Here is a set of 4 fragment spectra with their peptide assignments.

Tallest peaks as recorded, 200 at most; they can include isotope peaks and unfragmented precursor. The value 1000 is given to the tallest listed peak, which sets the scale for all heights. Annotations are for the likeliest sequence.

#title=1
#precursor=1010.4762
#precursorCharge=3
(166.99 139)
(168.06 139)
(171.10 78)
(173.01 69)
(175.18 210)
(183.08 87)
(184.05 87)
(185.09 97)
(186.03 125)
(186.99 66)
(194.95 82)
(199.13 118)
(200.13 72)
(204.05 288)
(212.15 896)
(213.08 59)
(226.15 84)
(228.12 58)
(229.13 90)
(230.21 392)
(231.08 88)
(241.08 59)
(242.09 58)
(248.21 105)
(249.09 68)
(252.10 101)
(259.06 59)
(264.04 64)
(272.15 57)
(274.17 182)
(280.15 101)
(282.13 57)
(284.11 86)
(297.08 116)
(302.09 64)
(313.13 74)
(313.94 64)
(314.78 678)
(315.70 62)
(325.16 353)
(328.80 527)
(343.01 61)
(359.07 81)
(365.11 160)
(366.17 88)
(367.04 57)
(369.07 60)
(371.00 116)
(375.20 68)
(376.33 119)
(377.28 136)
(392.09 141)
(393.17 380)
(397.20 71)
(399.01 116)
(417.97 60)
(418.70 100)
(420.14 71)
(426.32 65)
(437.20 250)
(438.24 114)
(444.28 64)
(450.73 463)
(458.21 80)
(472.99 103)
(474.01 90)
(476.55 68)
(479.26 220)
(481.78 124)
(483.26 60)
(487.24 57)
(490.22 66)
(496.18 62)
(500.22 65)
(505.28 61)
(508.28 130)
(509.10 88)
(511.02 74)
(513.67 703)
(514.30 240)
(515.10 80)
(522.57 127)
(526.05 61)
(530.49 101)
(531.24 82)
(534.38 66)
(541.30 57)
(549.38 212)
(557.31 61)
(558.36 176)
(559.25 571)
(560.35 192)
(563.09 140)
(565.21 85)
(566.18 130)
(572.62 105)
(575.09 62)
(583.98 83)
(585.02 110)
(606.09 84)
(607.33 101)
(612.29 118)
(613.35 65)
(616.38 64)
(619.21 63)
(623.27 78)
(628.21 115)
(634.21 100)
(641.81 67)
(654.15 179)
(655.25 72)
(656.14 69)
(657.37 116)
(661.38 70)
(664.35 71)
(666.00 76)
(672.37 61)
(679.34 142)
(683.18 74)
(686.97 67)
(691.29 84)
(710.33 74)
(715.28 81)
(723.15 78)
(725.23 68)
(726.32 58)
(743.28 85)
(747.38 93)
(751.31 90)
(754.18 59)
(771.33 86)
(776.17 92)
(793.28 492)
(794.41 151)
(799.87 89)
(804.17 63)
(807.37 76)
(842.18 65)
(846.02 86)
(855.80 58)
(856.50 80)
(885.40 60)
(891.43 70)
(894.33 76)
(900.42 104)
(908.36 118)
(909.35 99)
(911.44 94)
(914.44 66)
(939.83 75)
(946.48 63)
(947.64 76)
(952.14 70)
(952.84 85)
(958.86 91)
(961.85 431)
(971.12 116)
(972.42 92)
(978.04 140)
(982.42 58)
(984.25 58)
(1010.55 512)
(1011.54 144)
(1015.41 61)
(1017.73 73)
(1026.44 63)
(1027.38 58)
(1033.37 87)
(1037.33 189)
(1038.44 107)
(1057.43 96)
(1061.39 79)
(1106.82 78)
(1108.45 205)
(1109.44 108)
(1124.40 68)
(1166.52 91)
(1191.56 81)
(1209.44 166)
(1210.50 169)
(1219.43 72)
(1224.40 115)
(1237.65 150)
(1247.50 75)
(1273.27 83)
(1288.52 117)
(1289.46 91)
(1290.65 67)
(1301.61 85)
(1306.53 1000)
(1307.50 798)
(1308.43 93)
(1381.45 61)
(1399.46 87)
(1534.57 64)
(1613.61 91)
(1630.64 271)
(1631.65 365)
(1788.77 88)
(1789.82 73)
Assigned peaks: y1 +R = 175.18 | y2 +V = 274.17 | y3 +Y = 437.20 | y4 +E = 566.18 | y5 +L = 679.34 | y6 +N = 793.28 | y7 +D = 908.36 | y9 +AE = 1108.45 | y10 +T = 1209.44 | y11 +P = 1306.53 | y12^2 +L = 710.33 | y14 +PN = 1630.64 | y16 +SA = 1788.77 | b1 +(tmt)-Y = 393.17 | b2 +P = 490.22 | b4 +S(ph)P = 754.18 | b11 = 1399.46 | b16^2 = 961.85 | b18^2 +AE = 1061.39 | y3-NH3 = 420.14 | y5-H2O = 661.38 | b3-H3PO4 = 559.25 | b6-H3PO4 = 900.42 | b8-H2O = 1124.40 | b11-H3PO4 = 1301.61 | y8 or b7-H2O = 1037.33 | precursor-H3PO4^3 = 978.04 | b3-H3PO4 M+1 = 560.35 | y6 M+1 = 794.41 | y9 M+1 = 1109.44 | y11 M+1 = 1307.50 | y16 M+1 = 1789.82
Leading candidate: (tmt)-YPS(ph)PPM(ox)GSVSAPNLPTAEDNLEYVR
Confidence: 98%
Modifications: a TMT 6/10/11-plex tag on the N-terminus, phosphorylation on S3 and oxidation on M6
Formula: C127[13C]4H203N31[15N]O46PS
Mass error: -0.8 ppm
Bond coverage: 16 of 24

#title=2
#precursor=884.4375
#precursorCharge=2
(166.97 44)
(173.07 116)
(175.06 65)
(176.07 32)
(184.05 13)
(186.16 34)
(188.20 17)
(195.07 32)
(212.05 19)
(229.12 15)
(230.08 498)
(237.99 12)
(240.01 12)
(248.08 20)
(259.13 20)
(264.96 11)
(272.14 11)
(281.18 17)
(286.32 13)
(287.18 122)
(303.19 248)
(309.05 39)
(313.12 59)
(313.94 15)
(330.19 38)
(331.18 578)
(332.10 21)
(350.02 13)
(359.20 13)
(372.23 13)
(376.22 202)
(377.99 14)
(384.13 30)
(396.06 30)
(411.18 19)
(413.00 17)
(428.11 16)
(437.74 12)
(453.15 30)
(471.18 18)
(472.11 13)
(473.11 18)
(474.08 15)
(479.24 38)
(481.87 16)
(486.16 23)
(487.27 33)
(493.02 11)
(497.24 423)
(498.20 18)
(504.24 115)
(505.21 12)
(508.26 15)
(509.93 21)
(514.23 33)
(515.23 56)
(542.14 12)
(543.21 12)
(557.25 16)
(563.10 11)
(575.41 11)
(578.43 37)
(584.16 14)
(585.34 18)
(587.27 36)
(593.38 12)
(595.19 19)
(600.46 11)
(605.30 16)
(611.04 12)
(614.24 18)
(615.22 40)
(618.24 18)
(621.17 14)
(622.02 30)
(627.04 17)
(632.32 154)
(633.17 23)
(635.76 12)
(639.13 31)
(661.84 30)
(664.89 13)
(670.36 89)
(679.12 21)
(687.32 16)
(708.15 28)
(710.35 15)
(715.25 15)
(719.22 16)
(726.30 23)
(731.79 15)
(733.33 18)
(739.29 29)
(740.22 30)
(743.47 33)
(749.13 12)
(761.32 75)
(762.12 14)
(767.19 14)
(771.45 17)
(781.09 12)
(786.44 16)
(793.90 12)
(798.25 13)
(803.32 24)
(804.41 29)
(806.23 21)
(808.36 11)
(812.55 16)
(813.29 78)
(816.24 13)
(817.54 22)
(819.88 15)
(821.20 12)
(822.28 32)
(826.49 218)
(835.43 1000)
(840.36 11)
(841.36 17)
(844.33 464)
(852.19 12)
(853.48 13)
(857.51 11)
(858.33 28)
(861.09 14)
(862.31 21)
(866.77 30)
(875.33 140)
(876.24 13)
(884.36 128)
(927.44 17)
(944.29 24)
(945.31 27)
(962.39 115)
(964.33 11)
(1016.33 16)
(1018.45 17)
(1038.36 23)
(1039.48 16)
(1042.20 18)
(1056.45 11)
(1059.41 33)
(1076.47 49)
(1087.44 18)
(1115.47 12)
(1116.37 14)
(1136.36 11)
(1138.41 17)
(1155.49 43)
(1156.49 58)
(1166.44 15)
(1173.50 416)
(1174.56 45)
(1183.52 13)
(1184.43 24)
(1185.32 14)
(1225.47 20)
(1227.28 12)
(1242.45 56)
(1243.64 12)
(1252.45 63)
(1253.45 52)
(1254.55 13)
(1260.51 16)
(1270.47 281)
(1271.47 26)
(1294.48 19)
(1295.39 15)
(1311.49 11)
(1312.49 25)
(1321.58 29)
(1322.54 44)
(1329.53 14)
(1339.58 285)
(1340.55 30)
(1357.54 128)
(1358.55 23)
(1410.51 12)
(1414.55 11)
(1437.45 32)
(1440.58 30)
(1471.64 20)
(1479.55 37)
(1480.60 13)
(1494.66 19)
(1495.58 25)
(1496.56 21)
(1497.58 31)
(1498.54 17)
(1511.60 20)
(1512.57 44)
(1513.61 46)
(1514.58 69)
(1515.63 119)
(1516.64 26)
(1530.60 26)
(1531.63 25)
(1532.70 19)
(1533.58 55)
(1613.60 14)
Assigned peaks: y1 +K(tmt) = 376.22 | y2 +Q = 504.24 | y3 +Q = 632.32 | y4 +E = 761.32 | y6 +SN = 962.39 | y7 +N = 1076.47 | y8 +P = 1173.50 | y8^2 = 587.27 | b1 +(tmt)-T = 331.18 | b5 = 806.23 | y2-H2O = 486.16 | y2-NH3 = 487.27 | y3-NH3 = 615.22 | y5-NH3 = 858.33 | y6-NH3 = 945.31 | y7-NH3 = 1059.41 | y8-H2O = 1155.49 | y8-NH3 = 1156.49 | y9-H3PO4 = 1242.45 | y9-H2O = 1322.54 | y10-H3PO4 = 1339.58 | y10-H3PO4^2 = 670.36 | b3-H3PO4 = 497.24 | b5-H3PO4 = 708.15 | b8-H3PO4 = 1038.36 | b9-H3PO4 = 1166.44 | a1 = 303.19 | precursor-H3PO4^2 = 835.43 | b3-H3PO4 M+1 = 498.20 | y2 M+1 = 505.21 | y3 M+1 = 633.17 | y4 M+1 = 762.12 | b8-H3PO4 M+1 = 1039.48 | y8 M+1 = 1174.56 | y9-H3PO4 M+1 = 1243.64
Leading candidate: (tmt)-TPS(ph)PNSNEQQK(tmt)
Confidence: 98%
Modifications: a TMT 6/10/11-plex tag on the N-terminus, phosphorylation on S3 and a TMT 6/10/11-plex tag on K11
Formula: C65[13C]8H121N18[15N]2O28P
Mass error: -0.1 ppm
Bond coverage: 8 of 10

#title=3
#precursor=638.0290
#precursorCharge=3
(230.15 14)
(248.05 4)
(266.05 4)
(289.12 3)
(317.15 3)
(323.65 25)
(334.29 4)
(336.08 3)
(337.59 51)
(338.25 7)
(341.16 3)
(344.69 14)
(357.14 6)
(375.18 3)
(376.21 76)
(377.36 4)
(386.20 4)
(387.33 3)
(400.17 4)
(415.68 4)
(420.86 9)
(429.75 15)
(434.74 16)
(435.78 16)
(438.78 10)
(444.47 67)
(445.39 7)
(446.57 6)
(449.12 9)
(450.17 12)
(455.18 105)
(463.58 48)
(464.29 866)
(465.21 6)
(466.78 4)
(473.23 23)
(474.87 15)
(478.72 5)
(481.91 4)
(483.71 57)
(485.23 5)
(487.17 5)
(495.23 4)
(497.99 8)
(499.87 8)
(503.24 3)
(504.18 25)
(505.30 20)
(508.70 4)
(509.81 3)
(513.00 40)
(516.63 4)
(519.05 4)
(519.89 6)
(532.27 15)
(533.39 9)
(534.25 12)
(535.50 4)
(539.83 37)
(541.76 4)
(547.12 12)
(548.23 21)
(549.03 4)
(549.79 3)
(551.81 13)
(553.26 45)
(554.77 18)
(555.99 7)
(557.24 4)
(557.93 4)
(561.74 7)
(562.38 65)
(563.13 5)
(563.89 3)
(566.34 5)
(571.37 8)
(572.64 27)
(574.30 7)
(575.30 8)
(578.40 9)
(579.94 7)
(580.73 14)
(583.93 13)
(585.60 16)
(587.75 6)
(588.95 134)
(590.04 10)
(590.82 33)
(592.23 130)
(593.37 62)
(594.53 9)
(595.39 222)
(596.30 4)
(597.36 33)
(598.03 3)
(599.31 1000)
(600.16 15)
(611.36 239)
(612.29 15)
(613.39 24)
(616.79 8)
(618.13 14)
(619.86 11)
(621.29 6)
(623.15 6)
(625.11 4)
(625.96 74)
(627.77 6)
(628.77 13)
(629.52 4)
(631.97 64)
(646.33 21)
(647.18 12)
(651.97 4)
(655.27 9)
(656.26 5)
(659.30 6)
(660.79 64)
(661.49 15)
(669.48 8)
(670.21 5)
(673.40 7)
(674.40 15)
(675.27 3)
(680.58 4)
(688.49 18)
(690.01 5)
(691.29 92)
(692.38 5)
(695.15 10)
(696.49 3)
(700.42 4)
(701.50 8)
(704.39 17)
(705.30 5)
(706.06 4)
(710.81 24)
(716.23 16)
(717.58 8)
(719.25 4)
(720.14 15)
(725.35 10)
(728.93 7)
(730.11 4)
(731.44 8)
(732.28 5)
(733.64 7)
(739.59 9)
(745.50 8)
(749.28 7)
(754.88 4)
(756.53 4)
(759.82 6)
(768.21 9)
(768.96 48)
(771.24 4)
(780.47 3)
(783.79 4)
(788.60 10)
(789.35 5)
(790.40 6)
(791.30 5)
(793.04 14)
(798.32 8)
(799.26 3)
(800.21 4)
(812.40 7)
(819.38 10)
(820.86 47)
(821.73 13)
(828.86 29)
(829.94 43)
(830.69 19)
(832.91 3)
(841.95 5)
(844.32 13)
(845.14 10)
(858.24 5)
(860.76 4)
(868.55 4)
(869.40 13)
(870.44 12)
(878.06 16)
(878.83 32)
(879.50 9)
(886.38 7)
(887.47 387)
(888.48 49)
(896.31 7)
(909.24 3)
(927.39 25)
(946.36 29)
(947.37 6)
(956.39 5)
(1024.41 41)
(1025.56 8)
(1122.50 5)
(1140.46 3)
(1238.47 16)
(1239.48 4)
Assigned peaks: y1 +K(tmt) = 376.21 | y3 +SE = 592.23 | y4 +V = 691.29 | y6 +PV = 887.47 | y6^2 = 444.47 | b8^2 = 660.79 | b10^2 +SE = 768.96 | b5-H3PO4 = 927.39 | b5-H3PO4^2 = 464.29 | b6-H3PO4 = 1024.41 | a2 = 646.33 | y1 M+1 = 377.36 | y3 M+1 = 593.37 | y4 M+1 = 692.38 | y6 M+1 = 888.48
Leading candidate: (tmt)-SK(tmt)PSS(ph)PVVSEK(tmt)
Confidence: 95%
Lower-ranked matches: (tmt)-SK(tmt)PS(ph)SPVVSEK(tmt), 5%
Localization is not certain.
Modifications: a TMT 6/10/11-plex tag on the N-terminus, a TMT 6/10/11-plex tag on K2, phosphorylation on S5 and a TMT 6/10/11-plex tag on K11
Formula: C73[13C]12H146N16[15N]3O27P
Mass error: -1.8 ppm
Bond coverage: 4 of 10

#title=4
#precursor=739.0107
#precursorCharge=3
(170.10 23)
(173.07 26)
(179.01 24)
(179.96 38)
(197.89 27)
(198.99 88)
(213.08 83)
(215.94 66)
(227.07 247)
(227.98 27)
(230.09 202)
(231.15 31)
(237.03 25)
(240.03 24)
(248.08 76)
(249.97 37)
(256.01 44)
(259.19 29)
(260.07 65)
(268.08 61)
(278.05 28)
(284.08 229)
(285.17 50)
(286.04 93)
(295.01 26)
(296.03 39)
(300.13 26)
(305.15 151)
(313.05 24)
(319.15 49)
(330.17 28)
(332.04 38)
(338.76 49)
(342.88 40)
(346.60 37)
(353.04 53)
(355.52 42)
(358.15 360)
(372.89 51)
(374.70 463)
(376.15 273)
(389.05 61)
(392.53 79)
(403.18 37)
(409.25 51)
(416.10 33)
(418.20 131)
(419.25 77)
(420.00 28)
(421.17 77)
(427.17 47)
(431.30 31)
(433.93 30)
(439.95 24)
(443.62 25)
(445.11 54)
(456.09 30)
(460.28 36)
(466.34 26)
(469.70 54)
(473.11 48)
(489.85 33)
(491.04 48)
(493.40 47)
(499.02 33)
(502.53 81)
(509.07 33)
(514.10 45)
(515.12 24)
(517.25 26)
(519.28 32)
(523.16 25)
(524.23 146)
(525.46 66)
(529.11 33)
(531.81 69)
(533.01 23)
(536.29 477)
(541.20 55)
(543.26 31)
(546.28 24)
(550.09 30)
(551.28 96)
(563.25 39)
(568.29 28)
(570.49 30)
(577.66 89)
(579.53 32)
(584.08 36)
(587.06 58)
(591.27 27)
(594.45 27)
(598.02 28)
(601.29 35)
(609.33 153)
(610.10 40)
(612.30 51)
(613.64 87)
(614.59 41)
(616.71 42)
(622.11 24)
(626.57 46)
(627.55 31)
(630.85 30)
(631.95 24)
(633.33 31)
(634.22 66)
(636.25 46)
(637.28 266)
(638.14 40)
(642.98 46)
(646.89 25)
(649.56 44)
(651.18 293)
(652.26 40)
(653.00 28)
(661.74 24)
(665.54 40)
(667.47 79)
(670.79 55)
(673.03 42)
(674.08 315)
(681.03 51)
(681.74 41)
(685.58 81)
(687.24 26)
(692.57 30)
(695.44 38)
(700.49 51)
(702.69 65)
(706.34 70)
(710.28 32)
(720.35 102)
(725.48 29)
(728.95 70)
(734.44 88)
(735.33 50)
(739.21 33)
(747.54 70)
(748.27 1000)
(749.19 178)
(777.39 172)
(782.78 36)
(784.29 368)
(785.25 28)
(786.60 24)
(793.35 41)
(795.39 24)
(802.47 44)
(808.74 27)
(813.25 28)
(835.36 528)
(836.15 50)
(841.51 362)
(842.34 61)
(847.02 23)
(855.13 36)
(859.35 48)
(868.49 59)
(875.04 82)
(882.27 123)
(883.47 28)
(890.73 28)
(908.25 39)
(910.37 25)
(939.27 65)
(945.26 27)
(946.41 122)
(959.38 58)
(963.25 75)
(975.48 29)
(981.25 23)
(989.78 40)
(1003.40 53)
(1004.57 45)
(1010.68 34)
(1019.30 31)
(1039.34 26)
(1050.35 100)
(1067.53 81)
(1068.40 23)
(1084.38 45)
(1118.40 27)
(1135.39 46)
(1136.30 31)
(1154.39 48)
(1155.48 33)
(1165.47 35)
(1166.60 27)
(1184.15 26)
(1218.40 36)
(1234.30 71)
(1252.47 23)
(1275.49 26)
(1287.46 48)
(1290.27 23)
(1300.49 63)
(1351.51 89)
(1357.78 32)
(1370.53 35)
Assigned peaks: y1 +K(tmt) = 376.15 | y2 +C(cam) = 536.29 | y3 +D = 651.18 | y4 +P = 748.27 | y4^2 = 374.70 | y5 +S = 835.36 | y5^2 = 418.20 | y7 +SQ = 1050.35 | b1 +(tmt)-Q = 358.15 | b5 = 882.27 | b6 +G = 939.27 | b8 +PE = 1165.47 | b9 +S = 1252.47 | b11^2 +QS = 734.44 | y6-NH3 = 946.41 | b3-H3PO4 = 524.23 | b4-H3PO4 = 637.28 | b5-H3PO4 = 784.29 | b8-H3PO4 = 1067.53 | b9-H3PO4^2 = 577.66 | b11-H3PO4^2 = 685.58 | a1 = 330.17 | b4-H3PO4 M+1 = 638.14 | y3 M+1 = 652.26 | y4 M+1 = 749.19 | b5-H3PO4 M+1 = 785.25 | b8-H3PO4 M+1 = 1068.40 | b8 M+1 = 1166.60
Leading candidate: (tmt)-QPS(ph)LM(ox)GPESQSPDC(cam)K(tmt)
Confidence: 99%
Modifications: a TMT 6/10/11-plex tag on the N-terminus, phosphorylation on S3, oxidation on M5, carbamidomethylation on C14 and a TMT 6/10/11-plex tag on K15
Formula: C83[13C]8H150N21[15N]2O34PS2
Mass error: -0.0 ppm
Bond coverage: 10 of 14

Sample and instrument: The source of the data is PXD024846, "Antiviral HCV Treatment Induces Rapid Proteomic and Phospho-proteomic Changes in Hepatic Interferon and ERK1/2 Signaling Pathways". The origin of the sample is Homo sapiens. Acquired on Orbitrap Fusion. MS2 resolution: low (0.5 m/z tolerance).